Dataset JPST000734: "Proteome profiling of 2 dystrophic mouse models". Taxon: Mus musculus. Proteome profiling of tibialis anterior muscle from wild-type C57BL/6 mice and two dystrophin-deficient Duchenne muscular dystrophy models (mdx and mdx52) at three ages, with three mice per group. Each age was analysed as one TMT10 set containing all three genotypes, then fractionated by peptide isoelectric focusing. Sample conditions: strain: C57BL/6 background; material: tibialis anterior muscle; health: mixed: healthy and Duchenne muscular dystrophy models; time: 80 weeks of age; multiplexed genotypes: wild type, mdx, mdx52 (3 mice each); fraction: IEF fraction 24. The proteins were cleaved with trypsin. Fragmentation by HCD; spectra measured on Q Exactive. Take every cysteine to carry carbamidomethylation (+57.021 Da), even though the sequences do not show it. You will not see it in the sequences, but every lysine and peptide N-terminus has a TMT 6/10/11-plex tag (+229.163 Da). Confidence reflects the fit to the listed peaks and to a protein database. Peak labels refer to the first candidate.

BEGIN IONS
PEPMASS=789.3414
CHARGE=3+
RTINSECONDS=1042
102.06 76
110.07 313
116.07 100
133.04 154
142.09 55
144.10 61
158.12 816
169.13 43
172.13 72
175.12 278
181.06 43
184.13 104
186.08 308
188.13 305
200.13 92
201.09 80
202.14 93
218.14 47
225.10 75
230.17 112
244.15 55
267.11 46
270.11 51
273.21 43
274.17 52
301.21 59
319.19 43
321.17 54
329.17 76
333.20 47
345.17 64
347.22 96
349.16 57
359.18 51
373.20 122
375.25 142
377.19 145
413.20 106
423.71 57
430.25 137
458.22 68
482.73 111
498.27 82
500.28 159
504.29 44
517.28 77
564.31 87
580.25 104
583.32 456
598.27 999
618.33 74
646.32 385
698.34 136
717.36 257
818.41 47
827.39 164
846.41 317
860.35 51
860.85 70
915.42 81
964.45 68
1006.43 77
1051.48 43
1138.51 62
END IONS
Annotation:
583.32	y5-CH4SO
646.32	b4
846.41	b6
110.07	H immonium
175.12	y1
717.36	b5
827.39	y7-CH4SO
500.28	y4
133.04	C(cam) immonium
430.25	b2
698.34	y6-CH4SO
230.17	intact tag
1006.43	b7
517.28	b3
102.06	E immonium
618.33	a4
860.85	y15 2+
964.45	y8-CH4SO
1138.51	y10-CH4SO
301.21	b1
860.35	b14 2+
818.41	a6
273.21	a1
1051.48	y9-CH4SO
Proposed sequence: AESEAECASSSHEDM(+15.99)PVER, probability 0.99
Formula: C90[13C]4H149N26[15N]O40S2; Precursor mass error: +1.0 ppm; Intensity explained: 41%; Source protein: Retinoic acid receptor RXR-gamma (Rxrg, P28705); Protein positions: 220-238; Species: Mus musculus; Residues the ladder does not order: A8-D14, P16-E18